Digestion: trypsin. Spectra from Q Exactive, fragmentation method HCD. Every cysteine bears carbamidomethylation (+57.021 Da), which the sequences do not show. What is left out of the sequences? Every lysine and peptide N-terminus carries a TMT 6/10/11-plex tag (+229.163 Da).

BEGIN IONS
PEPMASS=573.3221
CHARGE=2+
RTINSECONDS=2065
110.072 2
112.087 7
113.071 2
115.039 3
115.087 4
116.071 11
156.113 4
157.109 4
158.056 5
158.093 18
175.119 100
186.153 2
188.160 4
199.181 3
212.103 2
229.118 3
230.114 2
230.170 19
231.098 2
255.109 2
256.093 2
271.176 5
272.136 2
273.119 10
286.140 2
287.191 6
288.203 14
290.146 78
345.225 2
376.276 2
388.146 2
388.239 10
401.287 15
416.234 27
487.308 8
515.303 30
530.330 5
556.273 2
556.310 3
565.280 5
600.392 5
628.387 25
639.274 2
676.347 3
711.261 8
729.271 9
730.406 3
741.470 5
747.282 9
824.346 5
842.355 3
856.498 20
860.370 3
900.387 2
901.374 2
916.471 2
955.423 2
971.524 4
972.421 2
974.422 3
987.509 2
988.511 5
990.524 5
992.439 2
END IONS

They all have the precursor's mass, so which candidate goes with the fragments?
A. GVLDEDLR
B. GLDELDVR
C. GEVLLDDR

GEVLLDDR, choice C. Matched b and y fragment ions: 4 for A, 4 for B and 10 for C.

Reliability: near certain, 99%
Ion assignments:
immonium R-NH3 112.09
y(1)-H2O 157.11
y(1)-NH3 158.09
y(1) 175.12
internal-EV 229.12
cleaved tag 230.17
y(2)-H2O 272.14
y(2)-NH3 273.12
b(1) 287.19
y(2) 290.15
y(3)-NH3 388.15
a(2) 388.24
b(2) 416.23
a(3) 487.31
b(3) 515.30
a(4) 600.39
b(4) 628.39
y(6) 730.41
b(5) 741.47
b(6) 856.50
b(7) 971.52